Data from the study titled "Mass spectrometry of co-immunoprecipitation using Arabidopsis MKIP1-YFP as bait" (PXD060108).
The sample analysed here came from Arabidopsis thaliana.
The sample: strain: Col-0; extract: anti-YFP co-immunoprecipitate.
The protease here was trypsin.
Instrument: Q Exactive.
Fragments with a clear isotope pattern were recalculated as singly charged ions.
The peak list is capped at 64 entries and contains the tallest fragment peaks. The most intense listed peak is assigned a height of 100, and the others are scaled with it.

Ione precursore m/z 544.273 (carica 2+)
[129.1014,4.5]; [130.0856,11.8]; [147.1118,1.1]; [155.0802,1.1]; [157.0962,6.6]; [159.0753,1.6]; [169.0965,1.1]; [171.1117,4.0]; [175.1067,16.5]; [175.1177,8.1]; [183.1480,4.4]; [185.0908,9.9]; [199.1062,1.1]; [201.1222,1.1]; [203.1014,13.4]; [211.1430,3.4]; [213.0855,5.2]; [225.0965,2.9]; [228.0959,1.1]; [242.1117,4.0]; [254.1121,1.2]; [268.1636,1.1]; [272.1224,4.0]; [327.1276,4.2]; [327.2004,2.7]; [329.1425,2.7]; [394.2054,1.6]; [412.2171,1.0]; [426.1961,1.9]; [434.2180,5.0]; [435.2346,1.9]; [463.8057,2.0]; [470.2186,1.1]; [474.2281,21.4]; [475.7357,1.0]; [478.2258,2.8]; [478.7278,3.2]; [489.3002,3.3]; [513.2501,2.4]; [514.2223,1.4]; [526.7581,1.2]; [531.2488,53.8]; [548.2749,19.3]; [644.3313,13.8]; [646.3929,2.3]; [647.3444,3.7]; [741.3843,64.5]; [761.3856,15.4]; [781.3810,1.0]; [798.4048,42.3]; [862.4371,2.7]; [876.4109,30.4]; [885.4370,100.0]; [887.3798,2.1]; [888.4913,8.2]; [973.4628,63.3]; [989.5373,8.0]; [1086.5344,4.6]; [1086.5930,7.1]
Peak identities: 175.1177 -> y1 +R, 474.2281 -> y4 +PSD, 531.2488 -> y5 +G, 644.3313 -> y6 +L, 741.3843 -> y7 +P, 885.4370 -> y9 +SG, 203.1014 -> b2 +TT, 514.2223 -> y5-NH3, 781.3810 -> y8-NH3, 434.2180 -> y9-H2O²⁺, 185.0908 -> b2-H2O, 272.1224 -> b3-H2O, 329.1425 -> b4-H2O, 426.1961 -> b5-H2O, 175.1067 -> a2, 155.0802 -> internal-GP, 171.1117 -> internal-LG, 183.1480 -> internal-PL-CO, 211.1430 -> internal-PL, 242.1117 -> internal-SGP, 268.1636 -> internal-GPL
Shortlist:
1. TTSGPLGPSDR	almost certain
Modifications: none | Theoretical neutral mass: 1086.5306 Da | Intensity explained: 55% | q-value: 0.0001 | Measured neutral mass: 1086.531 Da